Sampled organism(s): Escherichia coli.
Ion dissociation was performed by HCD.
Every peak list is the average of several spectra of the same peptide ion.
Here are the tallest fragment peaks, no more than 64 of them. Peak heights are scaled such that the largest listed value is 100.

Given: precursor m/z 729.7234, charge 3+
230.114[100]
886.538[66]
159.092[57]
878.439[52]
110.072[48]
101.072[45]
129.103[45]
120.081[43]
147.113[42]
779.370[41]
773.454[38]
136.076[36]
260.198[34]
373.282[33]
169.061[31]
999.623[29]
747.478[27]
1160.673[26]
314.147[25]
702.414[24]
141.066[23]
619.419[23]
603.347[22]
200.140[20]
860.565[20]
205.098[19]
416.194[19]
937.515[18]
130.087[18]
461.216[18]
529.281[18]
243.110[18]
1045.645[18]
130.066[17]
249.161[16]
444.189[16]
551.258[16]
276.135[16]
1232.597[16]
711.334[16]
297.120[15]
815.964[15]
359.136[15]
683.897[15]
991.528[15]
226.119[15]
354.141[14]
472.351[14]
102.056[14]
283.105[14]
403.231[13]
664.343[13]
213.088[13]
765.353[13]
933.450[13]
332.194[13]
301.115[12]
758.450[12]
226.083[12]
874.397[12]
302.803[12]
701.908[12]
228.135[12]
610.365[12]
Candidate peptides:
1) ANQGWDLNKDGQIQFVLLK	almost certain, 99%
Explained intensity: 40%; Cleavages seen: 13 of 18; Protein: D-galactose/methyl-galactoside binding periplasmic protein MglB (mglB, P0AEE5); Species: Escherichia coli; Stretches of unproven order: A1-Q3, G4-W5, N8-K9, G11-Q12
Labelled peaks:
Imm-Q	101.072
Imm-F	120.081
y1-H2O	129.103
y1-NH3	130.087
y1	147.113
Imm-W	159.092
b2-NH3	169.061
y2	260.198
b3-NH3	297.120
internal DGQ	301.115
b3	314.147
b4-NH3	354.141
internal GWD	359.136
y3	373.282
y4	472.351
y5	619.419
y12 2+	701.908
y6	747.478
y13 2+	758.450
y14 2+	815.964
y7	860.565
y16 2+	937.515
y9	1045.645
y10	1160.673